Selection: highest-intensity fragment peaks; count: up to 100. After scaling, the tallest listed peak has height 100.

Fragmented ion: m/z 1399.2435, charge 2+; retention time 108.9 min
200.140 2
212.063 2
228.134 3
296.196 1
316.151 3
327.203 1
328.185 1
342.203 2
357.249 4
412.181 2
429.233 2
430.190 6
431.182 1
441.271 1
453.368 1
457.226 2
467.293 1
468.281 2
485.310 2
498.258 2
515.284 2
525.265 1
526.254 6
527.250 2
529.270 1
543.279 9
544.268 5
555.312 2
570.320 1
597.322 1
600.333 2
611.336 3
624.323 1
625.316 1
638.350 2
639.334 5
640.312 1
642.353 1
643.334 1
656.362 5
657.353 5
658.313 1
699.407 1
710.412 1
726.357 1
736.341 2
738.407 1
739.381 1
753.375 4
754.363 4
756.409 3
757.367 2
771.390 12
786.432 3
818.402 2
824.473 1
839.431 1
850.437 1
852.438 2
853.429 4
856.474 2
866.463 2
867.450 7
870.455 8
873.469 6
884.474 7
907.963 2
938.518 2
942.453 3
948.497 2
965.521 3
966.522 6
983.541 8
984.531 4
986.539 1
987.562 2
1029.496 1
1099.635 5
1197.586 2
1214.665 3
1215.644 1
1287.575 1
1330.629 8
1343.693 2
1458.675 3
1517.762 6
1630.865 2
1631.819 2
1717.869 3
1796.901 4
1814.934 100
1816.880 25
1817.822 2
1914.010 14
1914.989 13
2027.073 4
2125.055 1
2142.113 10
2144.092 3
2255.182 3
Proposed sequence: NLSDLIDLVPSLC[Propionamide]EDLLSSVDQPLK (probable)
Formula: C122H205N29O43S
Calculated mass: 2796.4467 Da
Mass error: +9.2 ppm
Bond coverage: 20 of 24
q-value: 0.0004
Protein's organism: Homo sapiens
Observed mass: 2796.472 Da
Order not shown by the fragments: N1-L2, S3-D4, P23-K25
Peaks accounted for:
- 1814.934: y16
- 1914.010: y17
- 771.390: b7
- 2142.113: y19
- 543.279: b5
- 983.541: b9
- 884.474: b8
- 867.450: b8-17
- 966.522: b9-17
- 873.469: y8
- 430.190: b4
- 1517.762: y13
- 526.254: b5-17
- 639.334: b6-17
- 656.362: b6
- 1099.635: y10
- 2027.073: y18
- 1796.901: y16-18
- 754.363: b7-17
- 753.375: b7-18
- 357.249: y3
- 316.151: LSD internal
- 965.521: b9-18
- 1717.869: y15
- 228.134: b2
- 1214.665: y11
- 786.432: y7
- 2255.182: y20
- 200.140: a2
- 515.284: a5
- 429.233: LSDL internal
- 856.474: a8
- 468.281: y4-17
- 1630.865: y14
- 907.963: y16^2+
- 1343.693: y12
- 342.203: DLI internal
- 412.181: b4-18
- 600.333: y5
- 948.497: y17-18^2+
- 866.463: b8-18
- 485.310: y4
- 638.350: b6-18
- 2125.055: y19-17
- 986.539: y9
- 525.265: b5-18
- 850.437: y15-18^2+
- 328.185: DLV internal
- 699.407: y6
- 441.271: IDLV internal

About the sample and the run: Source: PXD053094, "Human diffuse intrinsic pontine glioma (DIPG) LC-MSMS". Derived from Homo sapiens. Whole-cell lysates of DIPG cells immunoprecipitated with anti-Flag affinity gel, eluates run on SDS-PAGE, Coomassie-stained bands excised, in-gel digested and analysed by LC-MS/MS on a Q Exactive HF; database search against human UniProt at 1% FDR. Sample conditions: material: anti-Flag immunoprecipitate from whole-cell lysate; extract: Flag affinity pull-down, SDS-PAGE gel bands. Proteolysis was carried out with trypsin. The peptide ions were fragmented by HCD; the mass spectrometer was Q Exactive HF.